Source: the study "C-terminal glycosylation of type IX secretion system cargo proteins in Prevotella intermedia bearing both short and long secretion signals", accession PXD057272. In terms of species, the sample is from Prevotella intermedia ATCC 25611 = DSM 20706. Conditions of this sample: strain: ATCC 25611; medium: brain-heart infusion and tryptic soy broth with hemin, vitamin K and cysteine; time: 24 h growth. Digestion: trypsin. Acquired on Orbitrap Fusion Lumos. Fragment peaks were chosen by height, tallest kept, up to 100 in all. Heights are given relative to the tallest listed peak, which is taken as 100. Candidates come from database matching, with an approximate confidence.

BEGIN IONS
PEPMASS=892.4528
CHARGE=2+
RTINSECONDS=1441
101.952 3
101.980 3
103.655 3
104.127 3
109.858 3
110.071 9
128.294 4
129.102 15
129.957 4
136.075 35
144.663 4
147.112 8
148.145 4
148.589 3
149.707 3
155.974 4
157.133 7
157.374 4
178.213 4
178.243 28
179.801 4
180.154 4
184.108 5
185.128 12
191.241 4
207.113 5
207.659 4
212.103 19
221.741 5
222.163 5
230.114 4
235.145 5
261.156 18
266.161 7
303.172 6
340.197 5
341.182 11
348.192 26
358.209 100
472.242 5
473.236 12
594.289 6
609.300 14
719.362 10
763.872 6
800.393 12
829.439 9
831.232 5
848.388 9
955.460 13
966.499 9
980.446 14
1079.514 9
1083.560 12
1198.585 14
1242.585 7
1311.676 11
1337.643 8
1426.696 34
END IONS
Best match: LAYVDQQHKDIDPNK (very strong, 99%)
Chemical formula: C78H122N22O26
Theoretical neutral mass: 1782.8901 Da
Precursor error: +0.6 ppm
Intensity explained: 67%
Bond coverage: 11 of 14
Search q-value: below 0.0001
From protein: Energy-dependent translational throttle protein EttA (ettA, A0A246EX97)
Location: 399-413
Explained peaks:
110.071: H immonium
129.102: y(1)-H2O
136.075: Y immonium
147.112: y(1)
157.133: a(2)
184.108: PN-CO internal
185.128: b(2)
212.103: PN internal
261.156: y(2)
266.161: HK internal
340.197: y(3)-H2O
341.182: y(3)-NH3
348.192: b(3)
358.209: y(3)
472.242: KDID internal
473.236: y(4)
800.393: y(13)^2+
829.439: y(7)
955.460: b(8)
966.499: y(8)
1083.560: b(9)
1198.585: b(10)
1311.676: b(11)
1337.643: y(11)
1426.696: b(12)